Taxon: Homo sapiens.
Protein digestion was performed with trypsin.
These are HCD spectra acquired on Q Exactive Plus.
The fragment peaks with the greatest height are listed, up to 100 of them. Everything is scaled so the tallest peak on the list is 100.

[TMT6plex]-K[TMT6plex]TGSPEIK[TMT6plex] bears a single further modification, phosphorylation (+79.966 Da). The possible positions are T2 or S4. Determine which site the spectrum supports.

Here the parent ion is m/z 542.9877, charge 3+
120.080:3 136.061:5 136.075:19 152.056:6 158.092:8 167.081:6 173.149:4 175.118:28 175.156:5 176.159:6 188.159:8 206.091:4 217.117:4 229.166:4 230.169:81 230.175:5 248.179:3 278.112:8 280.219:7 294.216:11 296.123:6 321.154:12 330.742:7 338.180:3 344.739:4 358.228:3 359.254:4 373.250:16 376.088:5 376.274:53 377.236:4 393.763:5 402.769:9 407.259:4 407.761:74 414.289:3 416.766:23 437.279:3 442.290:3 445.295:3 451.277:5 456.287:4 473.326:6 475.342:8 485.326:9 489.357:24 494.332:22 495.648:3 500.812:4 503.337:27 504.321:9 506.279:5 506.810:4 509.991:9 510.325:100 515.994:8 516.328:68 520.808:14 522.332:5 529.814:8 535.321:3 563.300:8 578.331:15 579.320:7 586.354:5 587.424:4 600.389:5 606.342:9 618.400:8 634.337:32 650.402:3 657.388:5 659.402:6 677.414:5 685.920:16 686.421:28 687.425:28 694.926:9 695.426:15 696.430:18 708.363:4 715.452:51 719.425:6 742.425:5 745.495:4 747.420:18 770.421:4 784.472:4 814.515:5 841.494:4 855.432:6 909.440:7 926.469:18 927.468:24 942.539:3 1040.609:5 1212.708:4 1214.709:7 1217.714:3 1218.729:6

S4 is the modified position, so the peptide reads [TMT6plex]-K[TMT6plex]TGS[Phospho]PEIK[TMT6plex]. b2^2+ at 344.739, b3^2+ at 373.250 and b3 at 745.495: consistent with S4, not with T2.

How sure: 99%
Marked peaks:
230.169,tag ion
294.216,b1^2+
344.739,b2^2+
358.228,y4^2+
373.250,b3^2+
376.274,y1
407.761,b4-98^2+
456.287,b5-98^2+
489.357,y2
510.325,prec-98^3+
520.808,b6-98^2+
587.424,b1
600.389,y3-18
618.400,y3
715.452,y4
745.495,b3
784.472,y5-98
814.515,b4-98
841.494,y6-98
942.539,y7-98
1040.609,b6-98
Further peaks fit a co-eluting peptide: [TMT6plex]-FEGAIYR (2+), giving y1 175.118, y2 338.180, b2 506.279, b3 563.300, y5 579.320, b4 634.337, y6 708.363, b5 747.420